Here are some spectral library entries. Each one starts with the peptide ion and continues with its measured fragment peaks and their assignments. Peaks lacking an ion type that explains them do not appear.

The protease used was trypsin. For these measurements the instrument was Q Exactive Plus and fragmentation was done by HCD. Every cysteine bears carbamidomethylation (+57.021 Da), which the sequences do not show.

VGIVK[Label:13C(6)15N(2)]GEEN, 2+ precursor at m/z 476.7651
[72.082:100.0] [immonium V]
[84.045:2.7] [immonium E-H2O]
[86.097:71.5] [immonium L/I]
[87.056:2.3] [immonium N]
[102.055:4.3] [immonium E]
[129.103:12.4] [a2]
[133.061:20.6] [y1]
[157.098:9.9] [b2]
[187.073:3.0] [GE internal]
[236.186:3.4] [VK[Label:13C(6)15N(2)] internal]
[270.182:4.1] [b3]
[584.275:9.5] [y5]
[683.347:4.8] [y6]
Reliability: high